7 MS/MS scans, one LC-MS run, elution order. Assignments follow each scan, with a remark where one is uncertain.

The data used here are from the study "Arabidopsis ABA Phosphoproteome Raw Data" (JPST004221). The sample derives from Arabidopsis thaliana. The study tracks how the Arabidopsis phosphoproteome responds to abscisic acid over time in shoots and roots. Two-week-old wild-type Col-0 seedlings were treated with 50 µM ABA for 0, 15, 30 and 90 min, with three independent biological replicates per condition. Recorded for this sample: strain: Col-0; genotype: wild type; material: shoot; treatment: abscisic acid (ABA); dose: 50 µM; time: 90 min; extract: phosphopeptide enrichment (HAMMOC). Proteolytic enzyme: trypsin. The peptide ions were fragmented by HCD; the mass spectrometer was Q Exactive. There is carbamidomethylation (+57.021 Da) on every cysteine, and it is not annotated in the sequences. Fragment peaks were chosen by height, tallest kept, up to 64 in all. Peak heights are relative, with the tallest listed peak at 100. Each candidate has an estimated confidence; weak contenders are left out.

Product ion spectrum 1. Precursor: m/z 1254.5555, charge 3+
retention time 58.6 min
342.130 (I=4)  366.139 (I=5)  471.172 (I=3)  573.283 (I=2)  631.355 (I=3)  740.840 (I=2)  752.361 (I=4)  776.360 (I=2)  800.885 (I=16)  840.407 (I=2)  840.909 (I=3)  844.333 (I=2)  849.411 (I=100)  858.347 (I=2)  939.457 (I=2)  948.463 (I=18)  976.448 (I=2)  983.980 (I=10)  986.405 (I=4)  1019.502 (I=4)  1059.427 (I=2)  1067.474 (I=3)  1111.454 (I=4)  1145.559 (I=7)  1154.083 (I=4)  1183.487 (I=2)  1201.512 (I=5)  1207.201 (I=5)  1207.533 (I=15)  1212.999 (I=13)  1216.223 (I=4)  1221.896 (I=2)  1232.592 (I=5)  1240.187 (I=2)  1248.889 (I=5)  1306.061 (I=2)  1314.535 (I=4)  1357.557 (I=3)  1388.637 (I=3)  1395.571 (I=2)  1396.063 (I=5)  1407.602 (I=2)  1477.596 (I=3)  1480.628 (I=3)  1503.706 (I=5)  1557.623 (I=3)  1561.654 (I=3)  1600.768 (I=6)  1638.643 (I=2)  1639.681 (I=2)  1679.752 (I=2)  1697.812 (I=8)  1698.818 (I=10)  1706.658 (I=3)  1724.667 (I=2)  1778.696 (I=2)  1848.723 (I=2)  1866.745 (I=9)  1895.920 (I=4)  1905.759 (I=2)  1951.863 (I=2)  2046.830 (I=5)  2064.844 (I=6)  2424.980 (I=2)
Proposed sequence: AAPEDESSAQSQSS[Phospho]PATAAPTPPPSSSPSSAGDHYLAK, 65% or AAPEDESSAQS[Phospho]QSSPATAAPTPPPSSSPSSAGDHYLAK, 10% or AAPEDESSAQSQS[Phospho]SPATAAPTPPPSSSPSSAGDHYLAK, 10%
Localization is not certain.
Neutral mass: 3760.645 Da
Peak annotations, taking the likeliest candidate: int. PED = 342.130, int. PEDE = 471.172, y(11) 2+ = 573.283, y(5) = 631.355, y(15) 2+ = 752.361, y(16) 2+ = 800.885, y(17)-H2O 2+ = 840.407, y(17)-NH3 2+ = 840.909, y(17) 2+ = 849.411, b(9) = 858.347, y(19)-H2O 2+ = 939.457, y(19) 2+ = 948.463, y(20) 2+ = 983.980, b(10) = 986.405, y(21) 2+ = 1019.502, y(11) = 1145.559, y(24) 2+ = 1154.083, b(12)-H2O = 1183.487, b(12) = 1201.512, y(36) 3+ = 1207.201, y(36) 3+ isotope = 1207.533, prec-H3PO4 3+ = 1221.896, y(12) = 1232.592, prec-NH3 3+ = 1248.889, b(14)-H3PO4 = 1357.557, y(28) 2+ = 1388.637, y(15) = 1503.706, y(16) = 1600.768, y(17) = 1697.812, y(17) isotope = 1698.818, b(17)-H2O = 1706.658, b(17) = 1724.667, b(18)-NH3 = 1778.696, b(19)-H2O = 1848.723, b(19) = 1866.745, y(19) = 1895.920, b(21)-H2O = 2046.830, b(21) = 2064.844

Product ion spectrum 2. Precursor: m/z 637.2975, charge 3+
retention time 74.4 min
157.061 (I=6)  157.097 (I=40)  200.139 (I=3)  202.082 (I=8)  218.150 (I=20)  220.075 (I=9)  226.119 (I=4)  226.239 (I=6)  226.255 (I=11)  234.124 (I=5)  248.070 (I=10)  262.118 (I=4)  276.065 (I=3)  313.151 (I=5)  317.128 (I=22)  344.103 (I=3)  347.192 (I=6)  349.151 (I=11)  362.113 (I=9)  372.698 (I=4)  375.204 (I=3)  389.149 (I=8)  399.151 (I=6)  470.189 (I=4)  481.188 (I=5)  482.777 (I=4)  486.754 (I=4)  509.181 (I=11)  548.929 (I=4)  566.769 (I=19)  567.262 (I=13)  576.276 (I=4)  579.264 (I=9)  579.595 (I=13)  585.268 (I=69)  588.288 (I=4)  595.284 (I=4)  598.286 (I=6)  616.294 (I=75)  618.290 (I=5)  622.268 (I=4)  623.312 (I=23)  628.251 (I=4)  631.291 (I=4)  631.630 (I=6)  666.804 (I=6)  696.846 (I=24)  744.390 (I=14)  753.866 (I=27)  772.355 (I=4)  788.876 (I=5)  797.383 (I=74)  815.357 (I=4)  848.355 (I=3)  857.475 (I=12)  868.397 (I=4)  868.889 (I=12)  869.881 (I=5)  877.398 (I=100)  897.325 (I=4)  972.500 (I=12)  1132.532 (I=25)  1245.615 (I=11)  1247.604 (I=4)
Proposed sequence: GVCSNFLCDLKPGDEAK, 99%
Theoretical neutral mass: 1908.8710 Da
Neutral mass: 1908.871 Da
Residues whose order the peaks leave open: P12-D14, A16-K17
Peak annotations: b(2) = 157.097, y(2)-H2O = 200.139, int. SN = 202.082, y(2) = 218.150, int. CS-CO = 220.075, int. NF-CO = 234.124, int. CS = 248.070, int. NF = 262.118, int. CD = 276.065, b(3) = 317.128, int. CSN-H2O = 344.103, y(3) = 347.192, int. SNF = 349.151, int. CSN = 362.113, y(7) 2+ = 372.698, int. NFL = 375.204, int. LCD = 389.149, int. PGDE = 399.151, int. PGDEA = 470.189, y(9) 2+ = 486.754, int. CSNF = 509.181, y(10) 2+ = 566.769, y(15) 3+ = 585.268, y(6)-H2O = 598.286, y(6) = 616.294, y(16) 3+ = 618.290, y(11) 2+ = 623.312, prec-H2O 3+ = 631.291, prec-H2O 3+ isotope = 631.630, y(12) 2+ = 696.846, y(7) = 744.390, y(13) 2+ = 753.866, y(14)-NH3 2+ = 788.876, y(14) 2+ = 797.383, y(8) = 857.475, y(15)-H2O 2+ = 868.397, y(15)-NH3 2+ = 868.889, y(15) 2+ = 877.398, y(9) = 972.500, y(10) = 1132.532, y(11) = 1245.615

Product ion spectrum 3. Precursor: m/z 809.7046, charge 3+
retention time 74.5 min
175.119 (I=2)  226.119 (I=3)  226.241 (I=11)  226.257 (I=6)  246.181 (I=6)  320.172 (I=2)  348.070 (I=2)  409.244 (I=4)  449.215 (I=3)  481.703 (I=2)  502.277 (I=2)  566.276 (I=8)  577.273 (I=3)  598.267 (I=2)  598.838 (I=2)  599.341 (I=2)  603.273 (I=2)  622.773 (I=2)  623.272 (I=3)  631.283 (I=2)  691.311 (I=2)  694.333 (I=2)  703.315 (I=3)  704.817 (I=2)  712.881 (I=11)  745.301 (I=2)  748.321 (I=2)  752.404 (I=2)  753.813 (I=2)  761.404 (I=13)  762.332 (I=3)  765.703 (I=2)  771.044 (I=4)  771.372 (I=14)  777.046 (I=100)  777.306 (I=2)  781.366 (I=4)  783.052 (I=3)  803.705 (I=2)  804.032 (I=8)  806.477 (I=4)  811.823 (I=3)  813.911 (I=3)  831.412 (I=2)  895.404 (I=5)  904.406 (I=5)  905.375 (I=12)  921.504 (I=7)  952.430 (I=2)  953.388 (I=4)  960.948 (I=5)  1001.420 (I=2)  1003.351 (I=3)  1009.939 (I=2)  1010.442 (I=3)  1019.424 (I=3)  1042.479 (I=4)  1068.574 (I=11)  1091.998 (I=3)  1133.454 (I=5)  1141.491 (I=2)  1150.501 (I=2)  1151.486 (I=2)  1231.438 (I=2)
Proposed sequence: RYEQGS[Phospho]SDGGNKFDGLNLYVK, 95%
Theoretical neutral mass: 2426.0904 Da
Neutral mass: 2426.092 Da
Residues whose order the peaks leave open: R1-Y2, G5-S6, S7-D8, G9-N11, G15-N17, V20-K21
Peak annotations: y(2) = 246.181, b(2) = 320.172, y(3) = 409.244, b(3) = 449.215, b(9)-H3PO4 2+ = 481.703, b(4) = 577.273, y(10) 2+ = 598.838, y(10) 2+ isotope = 599.341, b(12)-H3PO4 2+ = 631.283, b(6)-H3PO4 = 703.315, b(13)-H3PO4 2+ = 704.817, y(13) 2+ = 712.881, b(14)-H3PO4 2+ = 762.332, prec-H3PO4 3+ = 777.046, prec-H2O 3+ = 803.705, prec-NH3 3+ = 804.032, y(7) = 806.477, y(15) 2+ = 813.911, b(17)-H3PO4 2+ = 904.406, b(8)-H3PO4 = 905.375, y(8) = 921.504, b(17) 2+ = 953.388, b(18)-H3PO4 2+ = 960.948, b(18)-NH3 2+ = 1001.420, b(8) = 1003.351, b(18) 2+ = 1009.939, b(18) 2+ isotope = 1010.442, b(10)-H3PO4 = 1019.424, b(19)-H3PO4 2+ = 1042.479, y(9) = 1068.574, b(11)-H3PO4 = 1133.454, b(11) = 1231.438

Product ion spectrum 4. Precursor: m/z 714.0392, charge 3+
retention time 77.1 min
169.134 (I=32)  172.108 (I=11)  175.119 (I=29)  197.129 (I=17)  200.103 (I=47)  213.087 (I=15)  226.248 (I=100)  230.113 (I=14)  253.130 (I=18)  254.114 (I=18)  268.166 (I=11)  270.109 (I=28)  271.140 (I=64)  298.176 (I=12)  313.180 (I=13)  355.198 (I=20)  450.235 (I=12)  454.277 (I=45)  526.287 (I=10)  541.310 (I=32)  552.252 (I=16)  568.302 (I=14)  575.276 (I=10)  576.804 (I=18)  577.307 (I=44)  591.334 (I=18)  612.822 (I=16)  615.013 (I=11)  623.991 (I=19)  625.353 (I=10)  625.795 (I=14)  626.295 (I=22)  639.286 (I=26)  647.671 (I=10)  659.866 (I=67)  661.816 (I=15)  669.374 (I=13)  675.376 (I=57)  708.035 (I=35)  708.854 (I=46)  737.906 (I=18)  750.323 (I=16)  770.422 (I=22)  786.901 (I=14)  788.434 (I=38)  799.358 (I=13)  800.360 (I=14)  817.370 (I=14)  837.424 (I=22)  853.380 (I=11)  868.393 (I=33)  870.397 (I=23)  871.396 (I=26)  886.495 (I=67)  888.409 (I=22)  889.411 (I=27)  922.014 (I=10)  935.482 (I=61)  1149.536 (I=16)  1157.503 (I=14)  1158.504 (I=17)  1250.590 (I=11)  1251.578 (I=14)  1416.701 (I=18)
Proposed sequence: QAAPVTGVPVAPTLDQRPS[Phospho]R, 90%
Theoretical neutral mass: 2139.0838 Da
Neutral mass: 2139.096 Da
Residues whose order the peaks leave open: Q1-A2, P4-V5, G7-V8, P9-A11, P12-S19
Peak annotations: int. PV-CO = 169.134, a(2) = 172.108, y(1) = 175.119, int. PV = 197.129, b(2) = 200.103, b(3)-H2O = 253.130, b(3)-NH3 = 254.114, int. APV = 268.166, b(3) = 271.140, int. PVT = 298.176, y(5)-H3PO4 2+ = 313.180, int. PVTG = 355.198, b(5)-NH3 = 450.235, y(9)-H3PO4 2+ = 526.287, y(9) 2+ = 575.276, y(17) 3+ = 623.991, y(5)-H3PO4 = 625.353, y(18) 3+ = 647.671, y(12)-H3PO4 2+ = 659.866, prec-H2O 3+ = 708.035, y(12) 2+ = 708.854, y(14)-H3PO4 2+ = 737.906, y(14) 2+ = 786.901, y(15)-H3PO4 2+ = 788.434, y(15) 2+ = 837.424, y(17)-H3PO4 2+ = 886.495, y(18)-H3PO4 2+ = 922.014, y(17) 2+ = 935.482, y(9) = 1149.536, y(12) = 1416.701

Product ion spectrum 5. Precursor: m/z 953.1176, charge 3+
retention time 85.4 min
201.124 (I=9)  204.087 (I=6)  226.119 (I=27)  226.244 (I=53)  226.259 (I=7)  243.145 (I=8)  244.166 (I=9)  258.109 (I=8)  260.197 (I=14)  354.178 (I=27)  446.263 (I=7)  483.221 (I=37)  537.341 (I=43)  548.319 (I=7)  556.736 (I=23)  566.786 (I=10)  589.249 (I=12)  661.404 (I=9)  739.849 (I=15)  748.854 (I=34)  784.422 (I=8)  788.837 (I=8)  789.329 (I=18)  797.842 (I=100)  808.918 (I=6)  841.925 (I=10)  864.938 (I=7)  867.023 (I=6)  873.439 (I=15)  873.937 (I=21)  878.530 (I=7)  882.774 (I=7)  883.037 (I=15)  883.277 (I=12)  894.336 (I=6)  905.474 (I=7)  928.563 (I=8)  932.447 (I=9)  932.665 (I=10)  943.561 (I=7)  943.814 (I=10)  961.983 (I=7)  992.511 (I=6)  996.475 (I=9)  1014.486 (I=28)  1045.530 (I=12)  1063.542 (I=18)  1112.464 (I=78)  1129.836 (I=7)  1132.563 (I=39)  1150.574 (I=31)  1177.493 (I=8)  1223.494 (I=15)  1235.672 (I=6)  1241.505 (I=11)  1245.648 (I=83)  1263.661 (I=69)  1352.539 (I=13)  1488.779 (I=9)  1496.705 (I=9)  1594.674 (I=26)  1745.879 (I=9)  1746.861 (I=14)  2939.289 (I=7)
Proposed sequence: SLPLHIEDSASLPQQEPNSNS[Phospho]SGEIK, 40% or SLPLHIEDSASLPQQEPNSNSS[Phospho]GEIK, 35% or SLPLHIEDSASLPQQEPNS[Phospho]NSSGEIK, 25%
Localization is not certain.
Protein's organism: Arabidopsis thaliana
Neutral mass: 2856.331 Da
Peak annotations, taking the likeliest candidate: b(2) = 201.124, int. PQ = 226.119, int. QE = 258.109, y(2) = 260.197, int. PQQ = 354.178, y(4) = 446.263, int. PQQE = 483.221, b(5) = 548.319, y(10) 2+ = 556.736, b(11)-H2O 2+ = 566.786, b(6) = 661.404, y(14)-H3PO4 2+ = 748.854, y(14)-H2O 2+ = 788.837, y(14)-NH3 2+ = 789.329, y(14) 2+ = 797.842, b(15) 2+ = 808.918, b(16) 2+ = 873.439, b(16) 2+ isotope = 873.937, b(8) = 905.474, b(9) = 992.511, y(10)-H3PO4 = 1014.486, b(10)-H2O = 1045.530, b(10) = 1063.542, y(10) = 1112.464, b(11)-H2O = 1132.563, b(11) = 1150.574, y(11)-H2O = 1223.494, a(12) = 1235.672, y(11) = 1241.505, b(12)-H2O = 1245.648, b(12) = 1263.661, y(12)-NH3 = 1352.539, b(14) = 1488.779, y(14)-H3PO4 = 1496.705, y(14) = 1594.674, b(16) = 1745.879

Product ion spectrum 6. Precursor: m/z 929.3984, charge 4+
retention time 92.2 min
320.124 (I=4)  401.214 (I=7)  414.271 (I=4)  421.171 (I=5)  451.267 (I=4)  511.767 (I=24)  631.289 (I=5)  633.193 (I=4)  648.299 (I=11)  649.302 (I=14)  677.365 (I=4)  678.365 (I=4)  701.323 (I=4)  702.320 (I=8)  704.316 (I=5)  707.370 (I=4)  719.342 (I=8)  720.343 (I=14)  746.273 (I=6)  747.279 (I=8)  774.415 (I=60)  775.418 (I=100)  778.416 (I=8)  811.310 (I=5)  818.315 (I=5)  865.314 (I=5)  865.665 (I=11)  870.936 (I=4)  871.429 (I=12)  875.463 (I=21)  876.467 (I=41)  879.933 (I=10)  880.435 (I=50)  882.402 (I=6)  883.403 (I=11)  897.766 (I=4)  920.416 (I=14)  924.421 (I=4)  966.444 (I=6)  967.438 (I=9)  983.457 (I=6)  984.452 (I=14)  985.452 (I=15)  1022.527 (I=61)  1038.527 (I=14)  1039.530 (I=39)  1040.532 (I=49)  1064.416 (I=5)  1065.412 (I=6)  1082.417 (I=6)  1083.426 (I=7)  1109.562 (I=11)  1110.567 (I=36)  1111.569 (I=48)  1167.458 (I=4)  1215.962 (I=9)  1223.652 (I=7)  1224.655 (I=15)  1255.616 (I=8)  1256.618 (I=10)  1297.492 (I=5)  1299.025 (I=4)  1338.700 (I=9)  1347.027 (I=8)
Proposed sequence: [Acetyl]-AYHPAY[Phospho]TETM[Oxidation]SMGGGSSHGGGQQYVPFATSSGSLR, 50% or [Acetyl]-AY[Phospho]HPAYTETM[Oxidation]SMGGGSSHGGGQQYVPFATSSGSLR, 5%
Localization is not certain.
Neutral mass: 3713.564 Da
Peak annotations, taking the likeliest candidate: y(10) 2+ = 511.767, y(7) = 707.370, y(10) = 1022.527, b(23) 2+ = 1215.962, b(24) 2+ = 1297.492, b(25) 2+ = 1347.027

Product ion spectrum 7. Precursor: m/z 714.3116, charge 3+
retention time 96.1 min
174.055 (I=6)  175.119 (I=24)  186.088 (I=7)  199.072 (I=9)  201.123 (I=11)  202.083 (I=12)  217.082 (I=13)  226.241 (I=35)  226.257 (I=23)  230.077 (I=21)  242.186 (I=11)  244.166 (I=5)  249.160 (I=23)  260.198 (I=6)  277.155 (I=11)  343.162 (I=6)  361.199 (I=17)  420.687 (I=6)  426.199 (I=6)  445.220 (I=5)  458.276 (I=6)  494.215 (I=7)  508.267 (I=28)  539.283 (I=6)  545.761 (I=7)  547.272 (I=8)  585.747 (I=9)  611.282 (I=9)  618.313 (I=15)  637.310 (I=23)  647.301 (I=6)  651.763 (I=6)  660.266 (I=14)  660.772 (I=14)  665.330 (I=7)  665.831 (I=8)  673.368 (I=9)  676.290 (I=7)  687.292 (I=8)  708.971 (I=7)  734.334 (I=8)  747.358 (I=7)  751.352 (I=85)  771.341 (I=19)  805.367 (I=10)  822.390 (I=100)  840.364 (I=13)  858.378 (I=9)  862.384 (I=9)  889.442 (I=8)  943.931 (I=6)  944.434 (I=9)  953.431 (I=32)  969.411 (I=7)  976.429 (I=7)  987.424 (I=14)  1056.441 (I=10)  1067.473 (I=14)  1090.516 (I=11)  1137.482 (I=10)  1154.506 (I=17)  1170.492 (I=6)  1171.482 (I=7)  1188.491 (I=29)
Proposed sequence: KLS[Phospho]FSQSESNMANEFWR, 60% or KLSFS[Phospho]QSESNMANEFWR, 35%
Localization is not certain.
Neutral mass: 2139.913 Da
Peak annotations, taking the likeliest candidate: y(1) = 175.119, int. AN = 186.088, int. SE-H2O = 199.072, int. SN = 202.083, int. SE = 217.082, b(2) = 242.186, y(2) = 361.199, b(7)-H2O 2+ = 420.687, b(8)-H3PO4 2+ = 445.220, b(4)-H3PO4 = 458.276, b(8) 2+ = 494.215, y(3) = 508.267, b(10)-H3PO4 2+ = 545.761, b(10)-H2O 2+ = 585.747, b(11)-H3PO4 2+ = 611.282, y(4) = 637.310, b(11)-NH3 2+ = 651.763, b(11) 2+ = 660.266, b(11) 2+ isotope = 660.772, b(6)-H3PO4 = 673.368, y(5) = 751.352, b(6) = 771.341, y(6)-NH3 = 805.367, y(6) = 822.390, b(7)-H2O = 840.364, b(7) = 858.378, b(8)-H3PO4 = 889.442, y(7) = 953.431, b(8)-H2O = 969.411, b(8) = 987.424, b(9)-H2O = 1056.441, y(8) = 1067.473, b(10)-H3PO4 = 1090.516, y(9)-NH3 = 1137.482, y(9) = 1154.506, b(10)-H2O = 1170.492, b(10) = 1188.491